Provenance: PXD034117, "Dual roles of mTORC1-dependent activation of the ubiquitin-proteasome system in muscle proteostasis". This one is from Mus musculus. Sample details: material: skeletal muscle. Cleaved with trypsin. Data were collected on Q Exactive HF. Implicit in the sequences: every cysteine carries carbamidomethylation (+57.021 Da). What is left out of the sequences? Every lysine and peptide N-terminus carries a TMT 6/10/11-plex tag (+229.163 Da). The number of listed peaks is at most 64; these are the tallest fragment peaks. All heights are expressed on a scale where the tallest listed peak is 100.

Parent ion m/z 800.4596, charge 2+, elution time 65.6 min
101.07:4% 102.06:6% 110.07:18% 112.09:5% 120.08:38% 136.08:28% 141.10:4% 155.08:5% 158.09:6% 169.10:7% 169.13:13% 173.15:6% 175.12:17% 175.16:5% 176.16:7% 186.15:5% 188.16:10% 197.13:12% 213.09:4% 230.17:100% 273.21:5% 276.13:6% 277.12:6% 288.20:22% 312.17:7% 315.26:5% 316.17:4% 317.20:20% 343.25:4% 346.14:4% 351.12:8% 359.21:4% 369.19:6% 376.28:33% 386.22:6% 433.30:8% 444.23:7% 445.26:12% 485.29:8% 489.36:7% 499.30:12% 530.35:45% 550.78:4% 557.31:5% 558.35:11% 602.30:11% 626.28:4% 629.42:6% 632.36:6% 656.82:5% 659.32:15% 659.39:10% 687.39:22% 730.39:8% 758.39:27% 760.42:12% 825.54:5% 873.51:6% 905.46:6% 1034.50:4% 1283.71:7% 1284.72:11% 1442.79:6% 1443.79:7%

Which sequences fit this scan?
SPAFQLVELGPGR
Posterior probability: 99%

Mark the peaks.
| m/z | ion |
|---|---|
| 101.07 | imm(Q) |
| 102.06 | imm(E) |
| 112.09 | imm(R-NH3) |
| 120.08 | imm(F) |
| 158.09 | y1-NH3+ |
| 175.12 | y1+ |
| 230.17 | whole tag |
| 312.17 | y3-NH3+ |
| 316.17 | internal-PAF |
| 317.20 | b1+ |
| 369.19 | y4-NH3+ |
| 386.22 | y4+ |
| 444.23 | internal-PAFQ |
| 485.29 | b3+ |
| 499.30 | y5+ |
| 557.31 | internal-PAFQL |
| 632.36 | b4+ |
| 760.42 | b5+ |
| 873.51 | b6+ |
| 1283.71 | y12+ |
| 1284.72 | y12+ iso1 |

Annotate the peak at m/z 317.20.
m/z 317.20 is identified as b1+, representing the first residue (S), charge 1+.

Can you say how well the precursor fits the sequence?
From the calculated m/z, 800.4564, an error of +3.9 ppm follows.

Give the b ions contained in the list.
b1, b3, b4, b5 and b6.

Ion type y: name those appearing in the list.
y1, y4, y5 and y12.